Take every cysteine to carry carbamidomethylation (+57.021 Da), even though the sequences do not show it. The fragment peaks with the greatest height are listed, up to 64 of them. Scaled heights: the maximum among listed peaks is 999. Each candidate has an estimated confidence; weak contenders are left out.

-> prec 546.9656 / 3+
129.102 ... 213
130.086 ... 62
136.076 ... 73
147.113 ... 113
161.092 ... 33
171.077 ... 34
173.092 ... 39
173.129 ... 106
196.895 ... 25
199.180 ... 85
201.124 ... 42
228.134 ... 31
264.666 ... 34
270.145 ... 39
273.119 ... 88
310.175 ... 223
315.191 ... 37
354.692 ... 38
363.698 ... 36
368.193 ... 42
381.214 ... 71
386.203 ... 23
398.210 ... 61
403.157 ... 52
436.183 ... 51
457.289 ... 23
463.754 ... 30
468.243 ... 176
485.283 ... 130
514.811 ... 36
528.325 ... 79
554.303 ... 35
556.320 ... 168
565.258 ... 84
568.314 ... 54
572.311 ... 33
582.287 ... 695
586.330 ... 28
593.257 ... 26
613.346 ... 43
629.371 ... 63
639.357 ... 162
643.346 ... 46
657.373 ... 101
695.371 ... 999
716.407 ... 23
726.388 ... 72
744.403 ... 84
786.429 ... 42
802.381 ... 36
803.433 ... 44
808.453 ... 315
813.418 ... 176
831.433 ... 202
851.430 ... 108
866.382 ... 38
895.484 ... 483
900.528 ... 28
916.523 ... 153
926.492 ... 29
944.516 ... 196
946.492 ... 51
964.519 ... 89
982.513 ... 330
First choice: RKAEATSSLINSAYK (99%)
Mods: none
Theoretical neutral mass: 1637.8737 Da
Matched intensity: 85%
Species: Sordaria macrospora
Order not shown by the fragments: R1-E4
Assigned peaks:
y1-H2O	129.102
y1-NH3	130.086
imm. Y	136.076
y1	147.113
AT internal	173.092
SL-CO internal	173.129
SL internal	201.124
IN internal	228.134
NSA internal	273.119
y2	310.175
b7-H2O^2+	363.698
y3	381.214
INSA internal	386.203
NSAY internal	436.183
a4	457.289
b9-H2O^2+	463.754
y4	468.243
b4	485.283
a5	528.325
b5	556.320
y5-NH3	565.258
y5	582.287
b11^2+	586.330
a6	629.371
b6-H2O	639.357
b6	657.373
y6	695.371
a7	716.407
b7-H2O	726.388
b7	744.403
a8	803.433
y7	808.453
b8-H2O	813.418
b8	831.433
y8	895.484
a9	916.523
b9-H2O	926.492
b9	944.516
y9-H2O	964.519
y9	982.513

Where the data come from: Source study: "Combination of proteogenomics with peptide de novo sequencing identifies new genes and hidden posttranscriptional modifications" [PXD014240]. Biological source: Sordaria macrospora. Mycelium ground in liquid nitrogen, buffer extraction, ethanol precipitation, trypsin or GluC digestion; fractionated peptides on Ultimate 3000 nanoLC with Q Exactive HF, or unfractionated on Orbitrap Fusion Lumos for label-free quantification and PRM; PEAKS searches. Conditions of this sample: strain: R19027 (wild type); genotype: wild type; genome: PRJNA391581; material: mycelium; time: 7 days; medium: BMM liquid medium; method: trypsin digestion, pH 8. Digestion protease: trypsin.